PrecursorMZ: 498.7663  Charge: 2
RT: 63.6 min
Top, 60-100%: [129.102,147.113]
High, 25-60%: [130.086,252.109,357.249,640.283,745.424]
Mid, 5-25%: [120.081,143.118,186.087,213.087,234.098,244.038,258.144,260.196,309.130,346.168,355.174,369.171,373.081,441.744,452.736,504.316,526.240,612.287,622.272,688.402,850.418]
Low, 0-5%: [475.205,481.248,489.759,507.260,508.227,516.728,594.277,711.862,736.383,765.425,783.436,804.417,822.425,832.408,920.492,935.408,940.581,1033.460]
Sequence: GGHGPSFPLK - 99%
Modifications: none | Formula: C46H69N13O12 | Theoretical neutral mass: 995.5189 Da | Mass error: -0.8 ppm | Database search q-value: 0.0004 | Protein match: X-ray repair cross-complementing protein 5 (XRCC5, P13010) | Position in protein: 186-195 | Taxon: Homo sapiens | Peptide ends: one end was not made by the enzyme | Order not fixed by the main ion series: P5-S6
Assignments:
120.081	imm(F)
129.102	y1-H2O
130.086	y1-NH3
147.113	y1
234.098	b3-H2O
252.109	b3
260.196	y2
309.130	b4
357.249	y3
369.171	b8²⁺
441.744	y8²⁺
475.205	b6-H2O
489.759	p-H2O²⁺
504.316	y4
612.287	a7
622.272	b7-H2O
640.283	b7
688.402	y6
745.424	y7
822.425	a9
832.408	b9-H2O
850.418	b9

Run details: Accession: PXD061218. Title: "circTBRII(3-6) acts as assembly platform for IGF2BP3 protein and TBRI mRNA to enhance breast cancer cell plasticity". The material is from Homo sapiens. Recorded for this sample: strain: MDA-MB-231; material: cell lysate; extract: RNA pull-down with biotinylated antisense probe, on-bead tryptic digest. Enzyme used for proteolysis: trypsin. MS/MS on Orbitrap Exploris 480, fragmentation by HCD.